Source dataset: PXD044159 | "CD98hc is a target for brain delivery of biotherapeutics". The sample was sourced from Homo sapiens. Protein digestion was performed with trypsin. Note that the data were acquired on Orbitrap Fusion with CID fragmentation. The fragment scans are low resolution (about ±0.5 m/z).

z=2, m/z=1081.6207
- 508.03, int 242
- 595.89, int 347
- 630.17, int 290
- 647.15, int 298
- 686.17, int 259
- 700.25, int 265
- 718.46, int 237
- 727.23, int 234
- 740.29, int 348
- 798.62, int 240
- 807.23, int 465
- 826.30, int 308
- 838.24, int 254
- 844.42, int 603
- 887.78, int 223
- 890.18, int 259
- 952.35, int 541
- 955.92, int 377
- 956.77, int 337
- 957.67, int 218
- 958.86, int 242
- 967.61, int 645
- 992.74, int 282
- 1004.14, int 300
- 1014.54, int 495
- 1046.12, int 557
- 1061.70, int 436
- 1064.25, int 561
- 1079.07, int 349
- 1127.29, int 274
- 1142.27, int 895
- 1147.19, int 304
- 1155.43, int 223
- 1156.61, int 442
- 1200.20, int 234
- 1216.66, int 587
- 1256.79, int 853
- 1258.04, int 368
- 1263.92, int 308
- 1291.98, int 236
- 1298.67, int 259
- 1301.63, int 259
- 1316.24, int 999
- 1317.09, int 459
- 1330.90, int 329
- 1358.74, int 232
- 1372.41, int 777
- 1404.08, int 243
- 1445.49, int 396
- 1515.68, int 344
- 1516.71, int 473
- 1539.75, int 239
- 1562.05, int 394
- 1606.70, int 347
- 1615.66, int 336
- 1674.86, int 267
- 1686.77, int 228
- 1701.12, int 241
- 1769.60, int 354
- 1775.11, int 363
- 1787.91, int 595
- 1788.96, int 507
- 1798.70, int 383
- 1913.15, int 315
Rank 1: HILLAVANDEELNQLLK(tmt), 75%
Precursor neutral mass: 2161.227 Da
Peak annotations:
mz,ion
647.15,b6
718.46,b7
844.42,y5
1004.14,y16-H2O++
1301.63,b12-NH3
1330.90,y9
1515.68,y11